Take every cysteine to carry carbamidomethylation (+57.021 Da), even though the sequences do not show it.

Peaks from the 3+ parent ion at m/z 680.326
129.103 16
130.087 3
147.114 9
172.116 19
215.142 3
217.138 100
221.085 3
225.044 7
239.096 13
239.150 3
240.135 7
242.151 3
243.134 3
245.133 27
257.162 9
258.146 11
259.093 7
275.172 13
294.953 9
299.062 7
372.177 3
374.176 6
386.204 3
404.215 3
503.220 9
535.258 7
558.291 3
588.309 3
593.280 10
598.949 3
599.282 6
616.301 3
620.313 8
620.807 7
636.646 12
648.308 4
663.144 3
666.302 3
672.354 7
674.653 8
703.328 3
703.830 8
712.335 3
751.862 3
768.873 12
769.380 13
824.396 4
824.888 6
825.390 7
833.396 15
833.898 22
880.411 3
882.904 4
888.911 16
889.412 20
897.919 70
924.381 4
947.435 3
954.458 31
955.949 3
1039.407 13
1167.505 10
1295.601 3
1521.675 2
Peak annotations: 129.103 -> y1-H2O; 130.087 -> y1-NH3; 147.114 -> y1; 215.142 -> int(LE-CO); 217.138 -> a2; 242.151 -> int(IQ); 243.134 -> int(LE); 245.133 -> b2; 257.162 -> y2-H2O; 258.146 -> y2-NH3; 259.093 -> int(EE); 275.172 -> y2; 372.177 -> int(LEE); 374.176 -> b3; 386.204 -> y3-H2O; 404.215 -> y3; 503.220 -> b4; 535.258 -> y4; 558.291 -> b9(2+); 588.309 -> a5; 598.949 -> y14(3+); 616.301 -> b5; 636.646 -> y15(3+); 648.308 -> y10(2+); 666.302 -> y5; 674.653 -> precursor-NH3(3+); 703.328 -> y11-H2O(2+); 703.830 -> y11-NH3(2+); 712.335 -> y11(2+); 768.873 -> y12(2+); 769.380 -> y12(2+) isotope; 824.396 -> y13-H2O(2+); 824.888 -> y13-NH3(2+); 825.390 -> y13-NH3(2+) isotope; 833.396 -> y13(2+); 833.898 -> y13(2+) isotope; 882.904 -> b14(2+); 888.911 -> y14-H2O(2+); 889.412 -> y14-NH3(2+); 897.919 -> y14(2+); 924.381 -> y7; 954.458 -> y15(2+); 1039.407 -> y8; 1167.505 -> y9; 1295.601 -> y10
Candidate peptides:
#1 MLEEIQKKN[Deamidated]EEMMEQK | 99%
Modifications: deamidation on N9; Molecular formula: C84H143N21O31S3; Monoisotopic mass: 2037.9421 Da; Intensity explained: 81%; Bonds covered: 14 of 15; Source protein: Guanylate-binding protein 2 (GBP2, P32456); Location: 503-518; Precursor neutral mass: 2037.956 Da

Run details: The sample was sourced from Homo sapiens. The proteins were cleaved with trypsin. Ion dissociation was performed by HCD.